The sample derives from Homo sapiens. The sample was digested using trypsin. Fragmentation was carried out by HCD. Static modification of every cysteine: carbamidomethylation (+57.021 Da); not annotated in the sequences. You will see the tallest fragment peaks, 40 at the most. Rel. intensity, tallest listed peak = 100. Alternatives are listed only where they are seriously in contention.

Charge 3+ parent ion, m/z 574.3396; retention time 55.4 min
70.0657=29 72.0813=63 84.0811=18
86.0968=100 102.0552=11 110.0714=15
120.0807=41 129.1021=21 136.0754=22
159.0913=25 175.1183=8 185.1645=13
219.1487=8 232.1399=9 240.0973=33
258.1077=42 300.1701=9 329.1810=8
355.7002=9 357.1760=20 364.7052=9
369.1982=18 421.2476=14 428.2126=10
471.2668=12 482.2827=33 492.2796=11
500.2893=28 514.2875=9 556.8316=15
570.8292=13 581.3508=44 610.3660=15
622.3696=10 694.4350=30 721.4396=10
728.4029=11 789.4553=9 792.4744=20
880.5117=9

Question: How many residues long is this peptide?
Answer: 14 residues.

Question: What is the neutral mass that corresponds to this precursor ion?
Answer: Neutral mass = 3 × (m/z − 1.00728) = 1719.997 Da.

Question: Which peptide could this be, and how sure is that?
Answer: RNSLKELWLVIHGR (prob. 0.99)

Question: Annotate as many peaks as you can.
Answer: 72.0813: immonium V, 84.0811: immonium K-NH3, 86.0968: immonium L/I, 102.0552: immonium E, 110.0714: immonium H, 159.0913: immonium W, 175.1183: y1+, 232.1399: y2+, 300.1701: int. LW, 355.7002: b6-H2O++, 364.7052: b6++, 369.1982: y3+, 421.2476: b7++, 471.2668: b4+, 482.2827: y4+, 514.2875: b8++, 570.8292: b9++, 581.3508: y5+, 694.4350: y6+, 728.4029: b6+, 880.5117: y7+